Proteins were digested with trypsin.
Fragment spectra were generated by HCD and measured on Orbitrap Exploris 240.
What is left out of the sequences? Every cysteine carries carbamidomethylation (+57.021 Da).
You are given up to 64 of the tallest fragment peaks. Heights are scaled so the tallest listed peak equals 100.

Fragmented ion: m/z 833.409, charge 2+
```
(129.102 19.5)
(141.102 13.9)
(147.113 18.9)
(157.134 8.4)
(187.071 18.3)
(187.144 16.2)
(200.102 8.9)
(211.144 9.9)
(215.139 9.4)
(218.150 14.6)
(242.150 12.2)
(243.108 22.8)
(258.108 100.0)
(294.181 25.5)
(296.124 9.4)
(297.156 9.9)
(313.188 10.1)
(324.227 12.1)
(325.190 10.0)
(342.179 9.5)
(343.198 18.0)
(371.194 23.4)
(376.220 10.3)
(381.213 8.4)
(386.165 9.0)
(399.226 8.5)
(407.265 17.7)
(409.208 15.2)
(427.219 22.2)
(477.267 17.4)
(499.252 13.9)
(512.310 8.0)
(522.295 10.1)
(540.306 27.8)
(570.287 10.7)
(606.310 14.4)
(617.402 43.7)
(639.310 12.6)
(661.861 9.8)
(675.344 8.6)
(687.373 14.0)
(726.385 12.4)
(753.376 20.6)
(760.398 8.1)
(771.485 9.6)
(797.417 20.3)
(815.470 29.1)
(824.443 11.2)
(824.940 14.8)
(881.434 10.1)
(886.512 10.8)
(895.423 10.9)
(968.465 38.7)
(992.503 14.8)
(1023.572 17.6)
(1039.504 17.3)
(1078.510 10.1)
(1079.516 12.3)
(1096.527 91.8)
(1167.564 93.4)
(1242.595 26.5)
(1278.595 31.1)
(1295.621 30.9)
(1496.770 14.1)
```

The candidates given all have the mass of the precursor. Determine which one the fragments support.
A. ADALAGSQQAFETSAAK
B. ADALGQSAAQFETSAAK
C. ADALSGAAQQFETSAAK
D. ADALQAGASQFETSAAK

Answer: D
b and y ion matches: 12 for A, 11 for B, 11 for C and 17 for D.

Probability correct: 99%
Assignments:
129.102,y1-18
147.113,y1
187.071,b2
200.102,internal QA
218.150,y2
242.150,internal LQ
258.108,b3
313.188,internal ALQ
343.198,a4
371.194,b4
376.220,y4
477.267,y5
499.252,b5
570.287,b6
606.310,y6
639.310,y13-18(2+)
753.376,y7
881.434,y8
895.423,b10-18
968.465,y9
1039.504,y10
1078.510,y11-18
1079.516,y11-18 13C
1096.527,y11
1167.564,y12
1278.595,y13-17
1295.621,y13